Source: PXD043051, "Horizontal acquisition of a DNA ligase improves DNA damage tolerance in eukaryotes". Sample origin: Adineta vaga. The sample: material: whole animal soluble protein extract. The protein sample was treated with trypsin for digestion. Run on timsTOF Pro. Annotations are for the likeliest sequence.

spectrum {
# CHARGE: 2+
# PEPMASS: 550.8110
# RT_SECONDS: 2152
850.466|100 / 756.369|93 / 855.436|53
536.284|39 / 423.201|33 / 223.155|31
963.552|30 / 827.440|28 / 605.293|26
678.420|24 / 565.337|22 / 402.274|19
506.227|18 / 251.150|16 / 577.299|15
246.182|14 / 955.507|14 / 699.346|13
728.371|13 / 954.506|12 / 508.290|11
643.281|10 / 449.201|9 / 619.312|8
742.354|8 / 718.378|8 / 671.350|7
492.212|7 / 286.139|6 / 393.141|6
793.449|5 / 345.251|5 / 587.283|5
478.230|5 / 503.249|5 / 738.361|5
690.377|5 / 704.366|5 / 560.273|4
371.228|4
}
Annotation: 246.182 is y2 +VK | 345.251 is y3 +V | 402.274 is y4 +G | 565.337 is y5 +Y | 678.420 is y6 +I | 793.449 is y7 +D | 850.466 is y8 +G | 963.552 is y9 +I | 251.150 is b2 +HI | 423.201 is b4 +GD | 536.284 is b5 +I | 699.346 is b6 +Y | 756.369 is b7 +G | 855.436 is b8 +V | 954.506 is b9 +V | 738.361 is b7-18 | 223.155 is a2 | 508.290 is a5 | 671.350 is a6 | 728.371 is a7 | 827.440 is a8 | 286.139 is IGD internal | 449.201 is GDIY internal | 955.507 is b9 M+1
Peptide call: HIGDIYGVVK
Certainty: very high
Mods: none
Formula: C51H81N13O14
Calculated monoisotopic mass: 1099.6026 Da
Precursor error: +4.4 ppm
Explained intensity: 81%
Backbone bonds with an ion: 9 of 9
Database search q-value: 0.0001